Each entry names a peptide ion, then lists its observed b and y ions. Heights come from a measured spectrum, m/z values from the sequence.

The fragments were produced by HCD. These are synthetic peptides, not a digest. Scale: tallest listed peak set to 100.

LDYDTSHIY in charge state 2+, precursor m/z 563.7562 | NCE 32
- peak_mz:182.081 intensity:56 id:y(1)
- peak_mz:229.118 intensity:100 id:b(2)
- peak_mz:295.165 intensity:13 id:y(2)
- peak_mz:432.224 intensity:50 id:y(3)
- peak_mz:519.256 intensity:19 id:y(4)
- peak_mz:620.304 intensity:44 id:y(5)
- peak_mz:735.331 intensity:55 id:y(6)
- peak_mz:832.347 intensity:59 id:b(7)
- peak_mz:898.394 intensity:87 id:y(7)
- peak_mz:1013.421 intensity:71 id:y(8)

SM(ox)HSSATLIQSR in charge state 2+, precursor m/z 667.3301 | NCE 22
- peak_mz:235.075 intensity:7 id:b(2)
- peak_mz:262.151 intensity:2 id:y(2)
- peak_mz:372.134 intensity:17 id:b(3)
- peak_mz:390.210 intensity:12 id:y(3)
- peak_mz:459.166 intensity:20 id:b(4)
- peak_mz:503.294 intensity:10 id:y(4)
- peak_mz:546.198 intensity:3 id:b(5)
- peak_mz:550.296 intensity:100 id:y(10)^2
- peak_mz:616.378 intensity:3 id:y(5)
- peak_mz:617.235 intensity:10 id:b(6)
- peak_mz:623.814 intensity:3 id:y(11)^2
- peak_mz:717.425 intensity:11 id:y(6)
- peak_mz:788.462 intensity:11 id:y(7)
- peak_mz:831.367 intensity:6 id:b(8)
- peak_mz:875.495 intensity:23 id:y(8)
- peak_mz:944.451 intensity:12 id:b(9)
- peak_mz:962.527 intensity:25 id:y(9)
- peak_mz:1072.509 intensity:3 id:b(10)
- peak_mz:1099.585 intensity:13 id:y(10)

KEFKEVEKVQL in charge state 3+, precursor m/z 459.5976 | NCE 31
- peak_mz:132.102 intensity:94 id:y(1)
- peak_mz:258.145 intensity:42 id:b(2)
- peak_mz:260.160 intensity:32 id:y(2)
- peak_mz:405.213 intensity:64 id:b(3)
- peak_mz:445.735 intensity:19 id:b(7)^2
- peak_mz:509.782 intensity:19 id:b(8)^2
- peak_mz:533.308 intensity:23 id:b(4)
- peak_mz:559.316 intensity:23 id:b(9)^2
- peak_mz:560.324 intensity:16 id:y(9)^2
- peak_mz:616.366 intensity:100 id:y(5)
- peak_mz:623.346 intensity:16 id:b(10)^2
- peak_mz:624.845 intensity:26 id:y(10)^2
- peak_mz:715.435 intensity:45 id:y(6)
- peak_mz:761.419 intensity:26 id:b(6)
- peak_mz:844.477 intensity:32 id:y(7)
- peak_mz:890.462 intensity:35 id:b(7)

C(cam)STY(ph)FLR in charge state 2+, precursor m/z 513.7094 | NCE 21
- peak_mz:175.119 intensity:23 id:y(1)
- peak_mz:248.070 intensity:42 id:b(2)
- peak_mz:288.203 intensity:12 id:y(2)
- peak_mz:349.118 intensity:5 id:b(3)
- peak_mz:390.178 intensity:28 id:y(5)^2
- peak_mz:433.694 intensity:5 id:y(6)^2
- peak_mz:435.271 intensity:24 id:y(3)
- peak_mz:592.147 intensity:5 id:b(4)
- peak_mz:678.301 intensity:44 id:y(4)
- peak_mz:739.216 intensity:3 id:b(5)
- peak_mz:779.349 intensity:100 id:y(5)
- peak_mz:852.300 intensity:5 id:b(6)
- peak_mz:866.381 intensity:32 id:y(6)

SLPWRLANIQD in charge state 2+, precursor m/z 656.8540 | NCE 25
- peak_mz:134.045 intensity:1 id:y(1)
- peak_mz:201.123 intensity:11 id:b(2)
- peak_mz:262.103 intensity:19 id:y(2)
- peak_mz:375.187 intensity:4 id:y(3)
- peak_mz:469.764 intensity:3 id:b(8)^2
- peak_mz:489.230 intensity:3 id:y(4)
- peak_mz:526.306 intensity:3 id:b(9)^2
- peak_mz:556.796 intensity:100 id:y(9)^2
- peak_mz:590.335 intensity:4 id:b(10)^2
- peak_mz:640.357 intensity:3 id:b(5)
- peak_mz:673.352 intensity:1 id:y(6)
- peak_mz:753.441 intensity:2 id:b(6)
- peak_mz:824.478 intensity:8 id:b(7)
- peak_mz:829.453 intensity:2 id:y(7)
- peak_mz:938.521 intensity:8 id:b(8)
- peak_mz:1015.532 intensity:3 id:y(8)
- peak_mz:1051.605 intensity:18 id:b(9)
- peak_mz:1112.585 intensity:25 id:y(9)

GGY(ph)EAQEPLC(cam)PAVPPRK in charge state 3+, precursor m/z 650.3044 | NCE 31
- peak_mz:147.113 intensity:13 id:y(1)
- peak_mz:249.163 intensity:3 id:y(4)^2
- peak_mz:358.080 intensity:19 id:b(3)
- peak_mz:382.742 intensity:18 id:y(7)^2
- peak_mz:462.758 intensity:16 id:y(8)^2
- peak_mz:487.122 intensity:17 id:b(4)
- peak_mz:497.319 intensity:77 id:y(4)
- peak_mz:558.160 intensity:12 id:b(5)
- peak_mz:567.826 intensity:19 id:y(10)^2
- peak_mz:596.388 intensity:15 id:y(5)
- peak_mz:667.425 intensity:11 id:y(6)
- peak_mz:686.218 intensity:6 id:b(6)
- peak_mz:764.478 intensity:100 id:y(7)
- peak_mz:815.261 intensity:37 id:b(7)
- peak_mz:924.508 intensity:26 id:y(8)
- peak_mz:1025.398 intensity:10 id:b(9)
- peak_mz:1134.645 intensity:5 id:y(10)
- peak_mz:1185.428 intensity:5 id:b(10)

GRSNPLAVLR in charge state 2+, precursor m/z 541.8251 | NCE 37
- peak_mz:175.119 intensity:100 id:y(1)
- peak_mz:214.130 intensity:15 id:b(2)
- peak_mz:256.632 intensity:6 id:b(5)^2
- peak_mz:288.203 intensity:16 id:y(2)
- peak_mz:301.162 intensity:6 id:b(3)
- peak_mz:313.174 intensity:7 id:b(6)^2
- peak_mz:334.726 intensity:11 id:y(6)^2
- peak_mz:348.693 intensity:15 id:b(7)^2
- peak_mz:387.271 intensity:9 id:y(3)
- peak_mz:415.205 intensity:21 id:b(4)
- peak_mz:458.309 intensity:23 id:y(4)
- peak_mz:513.314 intensity:12 id:y(9)^2
- peak_mz:571.393 intensity:12 id:y(5)
- peak_mz:625.342 intensity:9 id:b(6)
- peak_mz:668.445 intensity:77 id:y(6)
- peak_mz:696.379 intensity:52 id:b(7)
- peak_mz:782.488 intensity:18 id:y(7)
- peak_mz:795.447 intensity:40 id:b(8)
- peak_mz:869.520 intensity:51 id:y(8)
- peak_mz:908.531 intensity:21 id:b(9)

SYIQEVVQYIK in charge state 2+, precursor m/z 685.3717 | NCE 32
- peak_mz:147.113 intensity:30 id:y(1)
- peak_mz:251.103 intensity:100 id:b(2)
- peak_mz:260.197 intensity:20 id:y(2)
- peak_mz:364.187 intensity:16 id:b(3)
- peak_mz:423.260 intensity:38 id:y(3)
- peak_mz:492.245 intensity:3 id:b(4)
- peak_mz:503.782 intensity:2 id:y(8)^2
- peak_mz:551.319 intensity:37 id:y(4)
- peak_mz:621.288 intensity:10 id:b(5)
- peak_mz:650.387 intensity:36 id:y(5)
- peak_mz:720.356 intensity:5 id:b(6)
- peak_mz:749.456 intensity:31 id:y(6)
- peak_mz:819.425 intensity:2 id:b(7)
- peak_mz:878.498 intensity:51 id:y(7)
- peak_mz:1006.557 intensity:42 id:y(8)
- peak_mz:1119.641 intensity:18 id:y(9)

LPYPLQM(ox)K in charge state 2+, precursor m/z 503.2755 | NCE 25
- peak_mz:147.113 intensity:2 id:y(1)
- peak_mz:211.144 intensity:23 id:b(2)
- peak_mz:294.148 intensity:2 id:y(2)
- peak_mz:316.675 intensity:5 id:y(5)^2
- peak_mz:374.207 intensity:15 id:b(3)
- peak_mz:398.207 intensity:23 id:y(6)^2
- peak_mz:422.207 intensity:2 id:y(3)
- peak_mz:446.733 intensity:100 id:y(7)^2
- peak_mz:535.291 intensity:3 id:y(4)
- peak_mz:632.344 intensity:65 id:y(5)
- peak_mz:712.403 intensity:1 id:b(6)
- peak_mz:795.407 intensity:27 id:y(6)
- peak_mz:859.438 intensity:1 id:b(7)
- peak_mz:892.460 intensity:11 id:y(7)

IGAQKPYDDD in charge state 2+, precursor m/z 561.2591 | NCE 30
- peak_mz:134.045 intensity:13 id:y(1)
- peak_mz:171.113 intensity:52 id:b(2)
- peak_mz:242.150 intensity:13 id:b(3)
- peak_mz:249.072 intensity:23 id:y(2)
- peak_mz:370.208 intensity:12 id:b(4)
- peak_mz:437.227 intensity:4 id:b(8)^2
- peak_mz:476.206 intensity:5 id:y(8)^2
- peak_mz:494.740 intensity:8 id:b(9)^2
- peak_mz:498.303 intensity:5 id:b(5)
- peak_mz:624.215 intensity:63 id:y(5)
- peak_mz:752.310 intensity:39 id:y(6)
- peak_mz:758.420 intensity:6 id:b(7)
- peak_mz:873.446 intensity:12 id:b(8)
- peak_mz:880.368 intensity:10 id:y(7)
- peak_mz:951.405 intensity:24 id:y(8)
- peak_mz:988.473 intensity:6 id:b(9)
- peak_mz:1008.427 intensity:100 id:y(9)

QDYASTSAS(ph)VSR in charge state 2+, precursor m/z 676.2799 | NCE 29
- peak_mz:244.093 intensity:86 id:b(2)
- peak_mz:262.151 intensity:18 id:y(2)
- peak_mz:361.219 intensity:18 id:y(3)
- peak_mz:407.156 intensity:69 id:b(3)
- peak_mz:478.193 intensity:20 id:b(4)
- peak_mz:686.287 intensity:44 id:y(6)
- peak_mz:787.335 intensity:52 id:y(7)
- peak_mz:874.367 intensity:100 id:y(8)
- peak_mz:945.404 intensity:58 id:y(9)
- peak_mz:1108.467 intensity:44 id:y(10)

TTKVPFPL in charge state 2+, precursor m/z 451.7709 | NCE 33
- peak_mz:203.103 intensity:3 id:b(2)
- peak_mz:229.155 intensity:100 id:y(2)
- peak_mz:264.163 intensity:2 id:b(5)^2
- peak_mz:331.198 intensity:6 id:b(3)
- peak_mz:376.223 intensity:2 id:y(3)
- peak_mz:430.266 intensity:18 id:b(4)
- peak_mz:473.276 intensity:6 id:y(4)
- peak_mz:527.319 intensity:6 id:b(5)
- peak_mz:572.344 intensity:1 id:y(5)
- peak_mz:674.387 intensity:15 id:b(6)
- peak_mz:700.439 intensity:4 id:y(6)

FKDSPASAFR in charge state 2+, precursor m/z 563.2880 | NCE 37
- peak_mz:175.119 intensity:13 id:y(1)
- peak_mz:276.171 intensity:14 id:b(2)
- peak_mz:322.187 intensity:3 id:y(2)
- peak_mz:324.677 intensity:3 id:y(6)^2
- peak_mz:391.198 intensity:11 id:b(3)
- peak_mz:393.224 intensity:3 id:y(3)
- peak_mz:478.230 intensity:3 id:b(4)
- peak_mz:480.257 intensity:6 id:y(4)
- peak_mz:489.754 intensity:14 id:y(9)^2
- peak_mz:551.294 intensity:9 id:y(5)
- peak_mz:648.346 intensity:64 id:y(6)
- peak_mz:735.378 intensity:79 id:y(7)
- peak_mz:850.405 intensity:100 id:y(8)
- peak_mz:978.500 intensity:4 id:y(9)